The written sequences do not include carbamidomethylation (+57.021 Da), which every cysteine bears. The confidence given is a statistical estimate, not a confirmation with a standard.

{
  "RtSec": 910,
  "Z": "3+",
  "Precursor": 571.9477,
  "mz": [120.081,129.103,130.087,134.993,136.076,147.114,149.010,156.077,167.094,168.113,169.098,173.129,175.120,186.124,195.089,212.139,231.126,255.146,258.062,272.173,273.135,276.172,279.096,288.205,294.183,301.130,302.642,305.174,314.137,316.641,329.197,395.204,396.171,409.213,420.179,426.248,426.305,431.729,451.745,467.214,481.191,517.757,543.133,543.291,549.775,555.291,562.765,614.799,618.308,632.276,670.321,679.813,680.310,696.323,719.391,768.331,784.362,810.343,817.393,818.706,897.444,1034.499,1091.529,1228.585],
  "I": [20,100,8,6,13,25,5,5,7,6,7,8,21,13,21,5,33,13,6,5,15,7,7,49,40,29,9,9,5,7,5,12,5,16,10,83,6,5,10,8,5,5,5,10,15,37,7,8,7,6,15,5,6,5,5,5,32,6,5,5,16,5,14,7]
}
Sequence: GKHYHGHINDEPGPR (0.99)
Modified residues: none
Elemental formula: C74H108N26O22
Measured neutral mass: 1712.821 Da
Stretches of unproven order: G1-K2
Annotation: 136.08 -> immonium Y, 168.11 -> b2-H2O, 169.10 -> b2-NH3, 175.12 -> y1, 186.12 -> b2, 255.15 -> y2-NH3, 272.17 -> y2, 305.17 -> b3-H2O, 329.20 -> y3, 426.25 -> y4, 517.76 -> y9^2+, 555.29 -> y5, 614.80 -> y11^2+, 670.32 -> y6, 696.32 -> y12^2+, 784.36 -> y7, 817.39 -> b7, 897.44 -> y8, 1034.50 -> y9, 1091.53 -> y10, 1228.59 -> y11

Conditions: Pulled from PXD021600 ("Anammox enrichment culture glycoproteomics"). The study's record names Candidatus Kuenenia stuttgartensis and Candidatus Brocadia sapporoensis. Conditions of this sample: material: enrichment culture biomass. Protein cleavage by trypsin. Mass spectrometer: Q Exactive. Fragmentation method: HCD.